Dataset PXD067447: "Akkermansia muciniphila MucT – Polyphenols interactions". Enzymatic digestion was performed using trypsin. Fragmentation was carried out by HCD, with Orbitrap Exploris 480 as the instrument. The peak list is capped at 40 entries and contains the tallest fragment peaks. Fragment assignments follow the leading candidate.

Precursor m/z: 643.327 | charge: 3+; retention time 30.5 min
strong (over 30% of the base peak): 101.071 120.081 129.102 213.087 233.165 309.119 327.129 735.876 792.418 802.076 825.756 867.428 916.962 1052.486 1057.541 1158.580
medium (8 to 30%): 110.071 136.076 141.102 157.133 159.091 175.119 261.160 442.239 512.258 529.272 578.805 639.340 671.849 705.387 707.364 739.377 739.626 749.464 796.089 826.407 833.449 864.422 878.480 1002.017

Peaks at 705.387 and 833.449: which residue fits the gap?
The gap amounts to 128.062; the matching residue is glutamine (Q) at residue mass 128.059.

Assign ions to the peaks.
101.071 is imm(Q), 110.071 is imm(H), 159.091 is imm(W), 175.119 is y1, 327.129 is b3-H2O, 529.272 is y10 2+, 578.805 is y11 2+, 671.849 is y12 2+, 705.387 is y7, 707.364 is y13 2+, 735.876 is y14 2+, 792.418 is y15 2+, 833.449 is y8, 1057.541 is y10

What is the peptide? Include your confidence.
ESQLGAWVSHQSSVISGR (99%)